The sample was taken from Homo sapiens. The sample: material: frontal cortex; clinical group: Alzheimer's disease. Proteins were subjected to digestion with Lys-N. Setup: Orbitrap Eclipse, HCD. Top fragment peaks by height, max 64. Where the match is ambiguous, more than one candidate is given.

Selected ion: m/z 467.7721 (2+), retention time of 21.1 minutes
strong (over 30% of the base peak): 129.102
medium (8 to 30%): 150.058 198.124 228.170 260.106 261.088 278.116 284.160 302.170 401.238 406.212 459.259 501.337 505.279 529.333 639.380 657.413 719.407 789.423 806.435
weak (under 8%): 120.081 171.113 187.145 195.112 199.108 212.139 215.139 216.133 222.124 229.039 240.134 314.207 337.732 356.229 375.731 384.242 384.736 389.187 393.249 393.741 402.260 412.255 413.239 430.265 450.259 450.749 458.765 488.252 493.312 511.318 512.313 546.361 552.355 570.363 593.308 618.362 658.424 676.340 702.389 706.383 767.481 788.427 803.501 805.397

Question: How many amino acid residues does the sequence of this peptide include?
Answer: 8 residues long.

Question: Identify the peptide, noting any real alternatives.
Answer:
* KSTIVKQM (99%)

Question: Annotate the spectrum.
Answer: 150.058: y1, 198.124: b2-H2O, 199.108: b2-NH3, 216.133: b2, 260.106: y2-H2O, 261.088: y2-NH3, 278.116: y2, 284.160: internal-STI-H2O, 302.170: internal-STI, 314.207: internal-TIV, 356.229: internal-VKQ, 384.242: b7-H2O^2, 384.736: b7-NH3^2, 389.187: y3-NH3, 393.249: b7^2, 401.238: internal-STIV, 406.212: y3, 412.255: b4-H2O, 413.239: b4-NH3, 430.265: b4, 458.765: precursor-H2O^2, 459.259: precursor-NH3^2, 488.252: y4-NH3, 501.337: a5, 505.279: y4, 511.318: b5-H2O, 529.333: b5, 618.362: y5, 702.389: y6-NH3, 719.407: y6, 767.481: b7-H2O, 788.427: y7-H2O, 806.435: y7

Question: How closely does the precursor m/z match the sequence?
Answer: Expected m/z 467.7731; deviation -2.2 ppm.

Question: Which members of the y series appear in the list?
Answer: y1, y2, y3, y4, y5, y6 and y7.

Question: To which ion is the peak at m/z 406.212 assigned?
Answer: You are looking at y3 at m/z 406.212, which corresponds to the last 3 residues (KQM), charge 1+.

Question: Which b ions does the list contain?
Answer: b2, b4, b5 and b7.